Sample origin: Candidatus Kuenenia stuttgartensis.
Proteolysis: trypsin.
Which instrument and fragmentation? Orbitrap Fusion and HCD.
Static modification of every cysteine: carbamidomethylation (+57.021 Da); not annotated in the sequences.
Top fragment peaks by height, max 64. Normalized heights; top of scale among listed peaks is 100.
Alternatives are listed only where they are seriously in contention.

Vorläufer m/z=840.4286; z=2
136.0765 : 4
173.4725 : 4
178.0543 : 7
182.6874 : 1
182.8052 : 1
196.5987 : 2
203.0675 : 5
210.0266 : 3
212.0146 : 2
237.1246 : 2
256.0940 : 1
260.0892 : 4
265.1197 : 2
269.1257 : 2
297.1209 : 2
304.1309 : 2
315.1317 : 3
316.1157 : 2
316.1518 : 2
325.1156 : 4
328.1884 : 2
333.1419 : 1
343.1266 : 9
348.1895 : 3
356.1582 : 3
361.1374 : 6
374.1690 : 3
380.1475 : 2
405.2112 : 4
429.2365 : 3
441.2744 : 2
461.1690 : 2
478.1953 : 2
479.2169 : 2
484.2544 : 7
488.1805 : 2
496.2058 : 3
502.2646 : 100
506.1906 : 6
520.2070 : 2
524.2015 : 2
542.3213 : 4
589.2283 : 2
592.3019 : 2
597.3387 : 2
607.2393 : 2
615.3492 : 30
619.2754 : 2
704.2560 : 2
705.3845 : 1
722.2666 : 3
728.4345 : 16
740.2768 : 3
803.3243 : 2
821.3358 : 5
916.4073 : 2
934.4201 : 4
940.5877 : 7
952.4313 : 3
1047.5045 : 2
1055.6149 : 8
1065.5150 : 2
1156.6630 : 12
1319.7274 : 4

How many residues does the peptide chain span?
It has 17 residues.

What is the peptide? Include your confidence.
SDGTYTDVLIIPGGGSK
Confidence: confident

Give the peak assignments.
y6	502.26
y7	615.35
y8	728.43
y12	1156.66
b4-H2O	343.13
y11	1055.61
y6-H2O	484.25
y10	940.59
b5-H2O	506.19
b4	361.14
b8-H2O	821.34
b2	203.07
Imm-Y	136.08
y5	405.21
b9-H2O	934.42
y13	1319.73
b3	260.09
b9	952.43
int TDVL	429.24
b7-H2O	722.27
b7	740.28
int PGGGS	356.16
a5	496.21
y4	348.19
int YTD	380.15
int DVLI	441.27
int DVL	328.19
int TDV	316.15
b10-H2O	1047.50
y7-H2O	597.34
b10	1065.52
int TY	265.12
b5	524.20
b6-H2O	607.24
int TY-CO	237.12
int YTDV	479.22
int PGGG	269.13
a4	333.14

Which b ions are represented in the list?
b2, b3, b4, b5, b7, b9 and b10.